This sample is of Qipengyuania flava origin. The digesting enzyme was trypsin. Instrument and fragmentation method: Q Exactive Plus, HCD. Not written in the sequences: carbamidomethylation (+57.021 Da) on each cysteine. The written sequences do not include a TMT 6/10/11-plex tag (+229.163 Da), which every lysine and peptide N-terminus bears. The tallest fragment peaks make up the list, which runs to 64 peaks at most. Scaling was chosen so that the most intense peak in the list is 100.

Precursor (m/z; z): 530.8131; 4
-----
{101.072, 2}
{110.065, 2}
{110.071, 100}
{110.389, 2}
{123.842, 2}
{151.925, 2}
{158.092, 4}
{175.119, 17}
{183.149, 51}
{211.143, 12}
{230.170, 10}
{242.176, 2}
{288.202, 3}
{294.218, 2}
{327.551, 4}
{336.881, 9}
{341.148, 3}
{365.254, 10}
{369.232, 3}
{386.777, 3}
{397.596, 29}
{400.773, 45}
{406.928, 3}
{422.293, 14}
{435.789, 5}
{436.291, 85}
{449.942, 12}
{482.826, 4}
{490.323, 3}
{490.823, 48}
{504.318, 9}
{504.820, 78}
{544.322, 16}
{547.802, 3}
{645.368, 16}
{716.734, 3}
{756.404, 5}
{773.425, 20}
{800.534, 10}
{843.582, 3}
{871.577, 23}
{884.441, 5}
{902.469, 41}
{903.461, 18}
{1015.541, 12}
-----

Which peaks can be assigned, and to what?
ion	m/z
y(1)	175.12
y(2)	288.20
y(5)	544.32
y(6)	645.37
y(7)	773.43
y(8)	902.47
y(9)	1015.54
b(1)++	294.22
b(3)++	365.25
b(4)	800.53
b(4)++	400.77
b(5)	871.58
b(5)++	436.29
b(6)++	504.82
b(6)+++	336.88
b(7)+++	369.23
b(8)+++	406.93
b(9)+++	449.94
y(1)-NH3	158.09
y(7)-NH3	756.40
y(10)-H2O++	547.80
a(5)	843.58
internal PI-CO	183.15
internal PI	211.14
Q immonium	101.07
H immonium	110.07
cleaved tag	230.17

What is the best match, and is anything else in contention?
{"KAAAAHPIEQTGAQLR": "99%"}